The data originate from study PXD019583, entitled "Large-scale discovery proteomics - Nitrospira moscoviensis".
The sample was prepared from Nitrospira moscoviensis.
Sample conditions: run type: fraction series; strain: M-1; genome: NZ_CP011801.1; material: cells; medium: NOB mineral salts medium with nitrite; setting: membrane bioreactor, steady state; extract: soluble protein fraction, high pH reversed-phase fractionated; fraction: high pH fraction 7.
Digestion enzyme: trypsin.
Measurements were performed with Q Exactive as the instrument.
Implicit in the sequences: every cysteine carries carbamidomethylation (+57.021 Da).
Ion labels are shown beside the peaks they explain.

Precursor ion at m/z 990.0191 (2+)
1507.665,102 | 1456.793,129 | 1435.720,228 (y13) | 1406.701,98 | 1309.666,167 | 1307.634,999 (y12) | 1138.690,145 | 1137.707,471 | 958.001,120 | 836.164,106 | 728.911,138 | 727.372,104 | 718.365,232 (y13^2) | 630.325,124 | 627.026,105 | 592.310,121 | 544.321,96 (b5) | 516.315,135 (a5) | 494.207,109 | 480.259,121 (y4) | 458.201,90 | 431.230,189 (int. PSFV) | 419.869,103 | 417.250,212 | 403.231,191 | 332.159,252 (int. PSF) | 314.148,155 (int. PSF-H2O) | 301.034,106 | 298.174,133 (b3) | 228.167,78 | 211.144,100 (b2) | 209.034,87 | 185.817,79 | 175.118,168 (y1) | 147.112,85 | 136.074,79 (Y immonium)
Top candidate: LPSFVKPMVQGSVEAYAR
Probability correct: 90%
Other possibilities: n/a
Mods: none
Monoisotopic mass: 1978.0346 Da
Error: -5.5 ppm
Share of listed intensity explained: 48%
Bonds covered: 6 of 17
From protein: Light-independent protochlorophyllide reductase subunit B-like C-terminal domain-containing protein (NITMOv2_0340, A0A0K2G743)
Protein positions: 157-174
Organism: Nitrospira moscoviensis
Order taken from the database: L1-P2, F4-V5, P7-E14, A15-A17